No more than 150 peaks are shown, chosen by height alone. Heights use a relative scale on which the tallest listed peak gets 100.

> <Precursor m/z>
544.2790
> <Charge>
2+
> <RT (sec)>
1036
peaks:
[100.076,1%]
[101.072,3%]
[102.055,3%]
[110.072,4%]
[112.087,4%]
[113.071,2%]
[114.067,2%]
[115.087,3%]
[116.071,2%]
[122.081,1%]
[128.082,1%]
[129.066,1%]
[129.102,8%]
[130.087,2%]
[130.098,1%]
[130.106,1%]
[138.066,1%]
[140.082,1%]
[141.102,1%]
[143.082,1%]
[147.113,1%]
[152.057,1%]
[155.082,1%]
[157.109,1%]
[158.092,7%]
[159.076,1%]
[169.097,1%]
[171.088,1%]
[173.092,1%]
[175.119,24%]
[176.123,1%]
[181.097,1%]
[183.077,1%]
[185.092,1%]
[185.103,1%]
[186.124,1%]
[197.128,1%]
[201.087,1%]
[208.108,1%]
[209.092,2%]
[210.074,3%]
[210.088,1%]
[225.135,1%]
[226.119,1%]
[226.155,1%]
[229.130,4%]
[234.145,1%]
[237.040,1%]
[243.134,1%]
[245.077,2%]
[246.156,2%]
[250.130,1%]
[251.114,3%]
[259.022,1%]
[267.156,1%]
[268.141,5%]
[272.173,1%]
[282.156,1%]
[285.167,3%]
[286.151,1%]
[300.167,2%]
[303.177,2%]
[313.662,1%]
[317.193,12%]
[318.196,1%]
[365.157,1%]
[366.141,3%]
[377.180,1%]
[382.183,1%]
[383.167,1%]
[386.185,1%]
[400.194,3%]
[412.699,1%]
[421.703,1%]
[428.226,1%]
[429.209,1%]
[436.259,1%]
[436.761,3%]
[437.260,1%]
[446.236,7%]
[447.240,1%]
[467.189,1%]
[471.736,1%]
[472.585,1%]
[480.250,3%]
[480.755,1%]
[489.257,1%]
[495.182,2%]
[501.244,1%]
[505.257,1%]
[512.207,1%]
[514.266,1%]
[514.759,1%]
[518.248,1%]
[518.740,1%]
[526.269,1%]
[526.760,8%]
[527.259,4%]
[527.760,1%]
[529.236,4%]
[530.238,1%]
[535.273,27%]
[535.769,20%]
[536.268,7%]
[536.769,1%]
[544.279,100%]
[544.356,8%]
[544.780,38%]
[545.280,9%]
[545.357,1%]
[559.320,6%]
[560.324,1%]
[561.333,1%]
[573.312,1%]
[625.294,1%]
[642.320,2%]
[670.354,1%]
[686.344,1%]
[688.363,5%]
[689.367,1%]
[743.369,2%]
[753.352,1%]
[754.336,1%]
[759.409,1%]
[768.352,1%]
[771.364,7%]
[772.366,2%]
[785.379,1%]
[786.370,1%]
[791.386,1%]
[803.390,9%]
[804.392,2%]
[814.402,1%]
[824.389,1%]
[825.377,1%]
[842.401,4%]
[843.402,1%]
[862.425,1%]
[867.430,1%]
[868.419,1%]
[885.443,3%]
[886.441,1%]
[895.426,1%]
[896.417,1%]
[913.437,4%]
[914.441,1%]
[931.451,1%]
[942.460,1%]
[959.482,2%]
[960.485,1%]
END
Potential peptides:
1. QRDEIEAAR (confidence 0.99)
PTMs: none
Elemental formula: C43H74N16O17
Monoisotopic mass: 1086.5418 Da
Precursor mass error: +1.5 ppm
Backbone bonds with an ion: 8 of 8
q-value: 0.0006
Precursor neutral mass: 1086.543 Da
Order not shown by the fragments: none
Fragment matches: a1 101.072, immonium E 102.055, immonium R-NH3 112.087, int AA-CO 115.087, int AA 143.082, y1-H2O 157.109, y1-NH3 158.092, int EA-CO 173.092, y1 175.119, y1 isotope 176.123, int EA-H2O 183.077, int EA 201.087, y2-NH3 229.130, int EI 243.134, int DE 245.077, y2 246.156, b2-H2O 267.156, b2-NH3 268.141, b2 285.167, y3-NH3 300.167, y3 317.193, y3 isotope 318.196, b6-H2O²⁺ 377.180, b3-H2O 382.183, b3-NH3 383.167, b6²⁺ 386.185, b3 400.194, b7-H2O²⁺ 412.699, b7²⁺ 421.703, y4-H2O 428.226, y4-NH3 429.209, y4 446.236, y4 isotope 447.240, y8-NH3²⁺ 471.736, y8²⁺ 480.250, y8²⁺ isotope 480.755, a4 501.244, b4-NH3 512.207, int RDEI 514.266, b4 529.236, b4 isotope 530.238, p-H2O²⁺ 535.273, p²⁺ 544.279, p²⁺ isotope 544.780, p²⁺ 2nd isotope 545.280, y5 559.320, y5 isotope 560.324, b5-NH3 625.294, b5 642.320, y6-H2O 670.354, y6 688.363, y6 isotope 689.367, a6 743.369, b6-H2O 753.352, b6-NH3 754.336, b6 771.364, b6 isotope 772.366, y7-H2O 785.379, y7-NH3 786.370, y7 803.390, y7 isotope 804.392, a7 814.402, b7-H2O 824.389, b7-NH3 825.377, b7 842.401, b7 isotope 843.402, a8 885.443, a8 isotope 886.441, b8-H2O 895.426, b8-NH3 896.417, b8 913.437, b8 isotope 914.441, y8-NH3 942.460, y8 959.482, y8 isotope 960.485

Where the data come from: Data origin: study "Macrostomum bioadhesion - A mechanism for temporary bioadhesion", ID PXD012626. The sample derives from Macrostomum lignano. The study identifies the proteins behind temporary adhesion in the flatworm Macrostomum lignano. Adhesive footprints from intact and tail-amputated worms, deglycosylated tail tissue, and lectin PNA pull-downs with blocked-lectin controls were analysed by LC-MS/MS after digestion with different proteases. Recorded for this sample: strain: DV1. The peptides come from proteins digested with trypsin. Mass spectrometer: Q Exactive. Fragmentation method: HCD.